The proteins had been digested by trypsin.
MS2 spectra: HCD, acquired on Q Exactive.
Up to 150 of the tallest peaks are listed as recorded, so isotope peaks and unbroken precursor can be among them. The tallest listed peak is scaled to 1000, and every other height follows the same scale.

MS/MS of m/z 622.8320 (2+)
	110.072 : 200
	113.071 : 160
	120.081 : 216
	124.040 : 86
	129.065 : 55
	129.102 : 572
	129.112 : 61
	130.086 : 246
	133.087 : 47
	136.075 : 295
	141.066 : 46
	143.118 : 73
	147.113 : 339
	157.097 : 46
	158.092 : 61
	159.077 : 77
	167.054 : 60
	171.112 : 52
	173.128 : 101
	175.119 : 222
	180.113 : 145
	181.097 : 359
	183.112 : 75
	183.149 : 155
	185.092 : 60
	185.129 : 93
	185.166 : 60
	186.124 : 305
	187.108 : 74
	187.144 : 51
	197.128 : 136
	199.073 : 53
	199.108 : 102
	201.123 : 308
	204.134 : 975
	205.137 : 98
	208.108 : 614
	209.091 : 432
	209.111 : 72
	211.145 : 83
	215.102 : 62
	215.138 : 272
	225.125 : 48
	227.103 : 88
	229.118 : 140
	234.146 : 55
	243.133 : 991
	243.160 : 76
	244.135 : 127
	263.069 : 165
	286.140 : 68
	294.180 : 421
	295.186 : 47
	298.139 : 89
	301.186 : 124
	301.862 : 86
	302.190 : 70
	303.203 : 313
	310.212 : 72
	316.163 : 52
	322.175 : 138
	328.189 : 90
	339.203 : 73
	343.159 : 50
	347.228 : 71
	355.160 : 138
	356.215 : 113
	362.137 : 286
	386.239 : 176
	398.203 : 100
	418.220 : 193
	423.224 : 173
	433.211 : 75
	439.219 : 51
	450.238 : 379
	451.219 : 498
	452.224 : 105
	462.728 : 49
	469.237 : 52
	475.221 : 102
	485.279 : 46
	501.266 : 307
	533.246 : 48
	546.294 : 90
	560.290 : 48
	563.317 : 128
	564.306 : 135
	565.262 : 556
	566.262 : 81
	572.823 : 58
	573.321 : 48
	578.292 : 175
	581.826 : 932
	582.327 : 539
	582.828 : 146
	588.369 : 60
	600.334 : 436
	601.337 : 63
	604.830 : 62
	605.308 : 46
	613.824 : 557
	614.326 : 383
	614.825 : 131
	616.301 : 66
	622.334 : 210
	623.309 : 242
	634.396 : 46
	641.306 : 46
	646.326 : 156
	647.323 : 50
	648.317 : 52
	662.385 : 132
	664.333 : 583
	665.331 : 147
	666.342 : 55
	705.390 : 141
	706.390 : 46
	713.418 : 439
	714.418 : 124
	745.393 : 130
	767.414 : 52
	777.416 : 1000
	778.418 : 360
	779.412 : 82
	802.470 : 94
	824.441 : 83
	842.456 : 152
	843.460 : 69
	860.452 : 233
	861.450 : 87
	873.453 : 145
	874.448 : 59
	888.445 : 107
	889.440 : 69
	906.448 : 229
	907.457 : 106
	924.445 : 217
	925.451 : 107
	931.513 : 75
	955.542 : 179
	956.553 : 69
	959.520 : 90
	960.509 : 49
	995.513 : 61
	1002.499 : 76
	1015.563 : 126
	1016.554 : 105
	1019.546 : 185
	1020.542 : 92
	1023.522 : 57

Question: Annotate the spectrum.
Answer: 147.11 [y(1) +K]; 204.13 [y(2) +G]; 303.20 [y(3) +V]; 450.24 [y(4) +M(+15.99)]; 565.26 [y(5) +D]; 664.33 [y(6) +V]; 777.42 [y(7) +L]; 1019.55 [y(9) +LE]; 339.20 [b(3) +QPL]; 129.10 [y(1)-H2O]; 130.09 [y(1)-NH3]; 186.12 [y(2)-H2O]; 187.11 [y(2)-NH3]; 386.24 [y(4)-CH4SO]; 433.21 [y(4)-NH3]; 600.33 [y(6)-CH4SO]; 646.33 [y(6)-H2O]; 713.42 [y(7)-CH4SO]; 842.46 [y(8)-CH4SO]; 888.45 [y(8)-H2O]; 955.54 [y(9)-CH4SO]; 501.27 [y(9)-H2O^2]; 208.11 [b(2)-H2O]; 209.09 [b(2)-NH3]; 322.18 [b(3)-NH3]; 451.22 [b(4)-NH3]; 563.32 [b(5)-H2O]; 564.31 [b(5)-NH3]; 662.39 [b(6)-H2O]; 924.45 [b(8)-H2O]; 1023.52 [b(9)-H2O]; 613.82 [precursor-H2O^2]; 157.10 [internal-VG]; 183.15 [internal-PL-CO]; 211.15 [internal-PL]; 215.10 [internal-VD]; 215.14 [internal-LE-CO]; 225.13 [internal-LE-H2O]; 243.13 [internal-LE]; 263.07 [internal-DM(+15.99)]; 328.19 [internal-LVD]; 356.22 [internal-LEL]; 362.14 [internal-VDM(+15.99)]; 475.22 [internal-LVDM(+15.99)]; 205.14 [y(2) M+1]; 209.11 [b(2)-H2O M+1]; 244.14 [internal-LE M+1]; 452.22 [b(4)-NH3 M+1]; 566.26 [y(5) M+1]; 601.34 [y(6)-CH4SO M+1]; 614.33 [precursor-H2O^2 M+1]; 614.83 [precursor-H2O^2 M+2]; 665.33 [y(6) M+1]; 714.42 [y(7)-CH4SO M+1]; 778.42 [y(7) M+1]; 843.46 [y(8)-CH4SO M+1]; 925.45 [b(8)-H2O M+1]; 956.55 [y(9)-CH4SO M+1]; 1020.54 [y(9) M+1]

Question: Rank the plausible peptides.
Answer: QPLELVDM(+15.99)VGK (firm, 99%)

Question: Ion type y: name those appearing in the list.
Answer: y1, y2, y3, y4, y5, y6, y7 and y9.